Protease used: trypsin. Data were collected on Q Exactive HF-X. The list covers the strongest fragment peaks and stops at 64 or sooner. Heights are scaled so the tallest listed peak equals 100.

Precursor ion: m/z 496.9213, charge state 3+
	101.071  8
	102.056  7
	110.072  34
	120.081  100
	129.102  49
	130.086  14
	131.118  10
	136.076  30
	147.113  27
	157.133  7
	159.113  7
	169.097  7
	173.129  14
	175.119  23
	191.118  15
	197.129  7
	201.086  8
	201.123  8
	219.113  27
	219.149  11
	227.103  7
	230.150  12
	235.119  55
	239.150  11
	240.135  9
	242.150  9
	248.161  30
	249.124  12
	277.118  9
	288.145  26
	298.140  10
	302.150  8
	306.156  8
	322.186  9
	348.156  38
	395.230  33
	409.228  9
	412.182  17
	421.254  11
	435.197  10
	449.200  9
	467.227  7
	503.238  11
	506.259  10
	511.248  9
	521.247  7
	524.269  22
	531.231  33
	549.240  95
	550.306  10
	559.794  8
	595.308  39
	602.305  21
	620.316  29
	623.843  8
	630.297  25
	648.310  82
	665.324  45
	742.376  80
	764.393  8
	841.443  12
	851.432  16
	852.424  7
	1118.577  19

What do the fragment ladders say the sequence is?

The precursor ion (m/z 496.9213, charge 3+) has a neutral mass of 1487.742 Da.

y series, read from the C-terminus, starting from water plus a proton (19.018):
y1 147.113: +128.095 = K
y2 248.161: +101.048 = T
y3 395.230: +147.069 = F
y4 524.269: +129.039 = E
y5 595.308: +71.039 = A
y6 742.376: +147.068 = F
y7 841.443: +99.067 = V
Between the last y ion and the whole peptide (MH+): 647.31 = an open gap

b-ion ladder, read starting at the N-terminus, from a single proton (1.007):
b2 235.119: +234.112 = possibly A + Y, or F + S, or H + P
b3 306.156: +71.037 = A
b4 435.197: +129.041 = E
b5 549.240: +114.043 = N
b6 648.310: +99.070 = V

From these steps alone: {234.112}AENVVFAEFTK.

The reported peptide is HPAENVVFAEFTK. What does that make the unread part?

The gap of 234.112 is HP, calculated 234.112.
Whole peptide: calculated 1487.741 Da, measured 1487.742.

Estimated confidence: very strong
Fragment annotation:
120.081 imm F
549.240 b5
648.310 b6
742.376 y6
235.119 b2
129.102 y1-H2O
595.308 y5
348.156 int FAE
110.072 imm H
395.230 y3
531.231 b5-H2O
248.161 y2
620.316 a6
147.113 y1
219.113 int FA
288.145 b3-H2O
630.297 b6-H2O
524.269 y4
412.182 int PAEN
191.118 int FA-CO
130.086 y1-NH3
841.443 y7
230.150 y2-H2O
249.124 int FT
435.197 b4
506.259 y4-H2O
298.140 int PAE
277.118 int EF
449.200 int AEFT
511.248 int PAENV
201.086 int AE
306.156 b3
102.056 imm E
521.247 a5
169.097 int PA